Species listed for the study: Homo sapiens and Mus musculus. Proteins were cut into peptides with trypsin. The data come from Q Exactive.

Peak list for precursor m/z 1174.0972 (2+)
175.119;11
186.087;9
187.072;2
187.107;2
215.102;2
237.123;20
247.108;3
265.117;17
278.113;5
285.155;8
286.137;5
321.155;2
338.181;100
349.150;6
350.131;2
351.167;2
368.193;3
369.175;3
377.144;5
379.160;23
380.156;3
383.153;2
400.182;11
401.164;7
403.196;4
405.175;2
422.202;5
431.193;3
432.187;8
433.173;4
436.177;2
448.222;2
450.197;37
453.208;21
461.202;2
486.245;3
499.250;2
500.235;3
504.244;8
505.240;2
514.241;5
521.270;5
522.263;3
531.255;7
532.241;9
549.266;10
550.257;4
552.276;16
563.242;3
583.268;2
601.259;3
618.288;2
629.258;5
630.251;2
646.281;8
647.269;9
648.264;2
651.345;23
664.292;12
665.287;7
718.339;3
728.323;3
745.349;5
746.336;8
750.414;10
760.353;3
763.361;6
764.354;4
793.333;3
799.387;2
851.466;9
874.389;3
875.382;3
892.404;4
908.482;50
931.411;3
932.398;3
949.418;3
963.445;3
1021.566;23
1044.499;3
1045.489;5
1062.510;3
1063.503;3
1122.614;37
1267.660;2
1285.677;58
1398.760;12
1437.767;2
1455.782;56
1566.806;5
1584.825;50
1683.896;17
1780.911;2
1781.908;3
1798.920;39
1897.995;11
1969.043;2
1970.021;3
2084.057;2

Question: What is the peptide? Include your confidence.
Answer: TYNAVDVEGLYTLGTVVVDYR [firm]

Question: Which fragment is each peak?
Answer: 175.119 = y1, 186.087 = internal NA, 187.072 = internal EG, 187.107 = internal VD-CO, 215.102 = internal VD, 237.123 = a2, 247.108 = b2-H2O, 265.117 = b2, 278.113 = internal YN, 285.155 = internal NAV, 286.137 = internal AVD, 321.155 = y2-NH3, 338.181 = y2, 349.150 = internal YNA, 351.167 = a3, 379.160 = b3, 400.182 = internal NAVD, 401.164 = internal DVEG, 422.202 = a4, 432.187 = b4-H2O, 433.173 = b4-NH3, 436.177 = y3-NH3, 448.222 = internal YNAV, 450.197 = b4, 453.208 = y3, 521.270 = a5, 531.255 = b5-H2O, 532.241 = b5-NH3, 549.266 = b5, 552.276 = y4, 646.281 = b6-H2O, 647.269 = b6-NH3, 651.345 = y5, 664.292 = b6, 745.349 = b7-H2O, 746.336 = b7-NH3, 750.414 = y6, 763.361 = b7, 851.466 = y7, 874.389 = b8-H2O, 875.382 = b8-NH3, 892.404 = b8, 908.482 = y8, 931.411 = b9-H2O, 932.398 = b9-NH3, 949.418 = b9, 1021.566 = y9, 1044.499 = b10-H2O, 1045.489 = b10-NH3, 1062.510 = b10, 1122.614 = y10, 1267.660 = y11-H2O, 1285.677 = y11, 1398.760 = y12, 1437.767 = y13-H2O, 1455.782 = y13, 1566.806 = y14-H2O, 1584.825 = y14, 1683.896 = y15, 1780.911 = y16-H2O, 1781.908 = y16-NH3, 1798.920 = y16, 1897.995 = y17

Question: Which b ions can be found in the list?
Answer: b2, b3, b4, b5, b6, b7, b8, b9 and b10.